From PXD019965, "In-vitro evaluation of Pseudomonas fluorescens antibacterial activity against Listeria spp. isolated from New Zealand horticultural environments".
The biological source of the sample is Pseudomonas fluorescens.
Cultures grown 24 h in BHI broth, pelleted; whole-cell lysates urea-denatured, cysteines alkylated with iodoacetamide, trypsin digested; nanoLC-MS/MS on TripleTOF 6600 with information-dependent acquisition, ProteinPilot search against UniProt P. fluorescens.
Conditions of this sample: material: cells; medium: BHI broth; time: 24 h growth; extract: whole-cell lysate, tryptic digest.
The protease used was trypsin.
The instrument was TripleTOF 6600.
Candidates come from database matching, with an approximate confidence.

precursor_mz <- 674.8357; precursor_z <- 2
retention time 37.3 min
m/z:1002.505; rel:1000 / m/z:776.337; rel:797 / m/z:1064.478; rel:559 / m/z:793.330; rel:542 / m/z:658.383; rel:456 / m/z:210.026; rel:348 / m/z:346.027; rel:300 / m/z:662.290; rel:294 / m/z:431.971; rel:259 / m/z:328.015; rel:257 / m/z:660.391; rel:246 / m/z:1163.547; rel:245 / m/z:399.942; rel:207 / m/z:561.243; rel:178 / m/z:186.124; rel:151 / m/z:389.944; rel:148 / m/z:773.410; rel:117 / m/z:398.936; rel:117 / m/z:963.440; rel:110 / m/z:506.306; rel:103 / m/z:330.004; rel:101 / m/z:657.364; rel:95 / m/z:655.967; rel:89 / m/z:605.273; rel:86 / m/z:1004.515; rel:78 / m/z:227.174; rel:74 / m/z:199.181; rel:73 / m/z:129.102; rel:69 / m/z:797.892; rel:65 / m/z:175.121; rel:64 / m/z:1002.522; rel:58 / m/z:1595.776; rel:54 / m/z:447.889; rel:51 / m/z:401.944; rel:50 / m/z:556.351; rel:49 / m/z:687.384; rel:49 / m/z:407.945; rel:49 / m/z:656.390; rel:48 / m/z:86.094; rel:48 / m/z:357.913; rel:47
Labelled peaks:
y6: 605.273
y7: 662.290
y8: 793.330
y10: 963.440
y11: 1064.478
y12: 1163.547
b2: 186.124
b6: 556.351
b7: 687.384
y1-H2O: 129.102
Imm-L/I: 86.094
ID: GKVTGIMGPSGC(+57.02)GK - highly likely
Mods: carbamidomethylation on C12
Theoretical neutral mass: 1347.6639 Da
Precursor mass error: -5.2 ppm
Matched intensity: 28%
Bonds covered: 6 of 13
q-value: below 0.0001
Observed mass: 1347.657 Da
Residues whose order the peaks leave open: G1-K2, G5-I6, P9-K14